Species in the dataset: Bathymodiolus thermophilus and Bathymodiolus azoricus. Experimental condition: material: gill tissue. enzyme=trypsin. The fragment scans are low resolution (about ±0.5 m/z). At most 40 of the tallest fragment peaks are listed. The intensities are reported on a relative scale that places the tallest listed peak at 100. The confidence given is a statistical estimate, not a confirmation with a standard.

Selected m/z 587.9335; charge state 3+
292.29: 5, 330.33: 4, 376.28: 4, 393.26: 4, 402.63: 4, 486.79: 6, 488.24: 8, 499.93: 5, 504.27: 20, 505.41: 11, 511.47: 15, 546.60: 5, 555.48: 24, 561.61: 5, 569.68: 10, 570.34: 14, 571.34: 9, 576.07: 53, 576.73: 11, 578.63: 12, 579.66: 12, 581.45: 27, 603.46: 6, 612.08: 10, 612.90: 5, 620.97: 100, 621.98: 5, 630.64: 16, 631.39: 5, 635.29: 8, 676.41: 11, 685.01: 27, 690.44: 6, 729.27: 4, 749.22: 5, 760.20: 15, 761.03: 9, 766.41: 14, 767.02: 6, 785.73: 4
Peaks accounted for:
- y4, 488.24
- y5, 603.46
- y6, 690.44
- y9++, 486.79
- y10++, 555.48
- y11++, 620.97
- y12++, 685.01
- y13++, 766.41
- y13+++, 511.47
- y11-H2O++, 612.08
- b3-H2O, 376.28
- b4-H2O, 504.27
- b5-H2O, 635.29
Candidates, best first:
1. ETYQMHPANSDEAIR [99%]
Modifications: none | Chemical formula: C73H112N22O27S | Precursor error: -0.1 ppm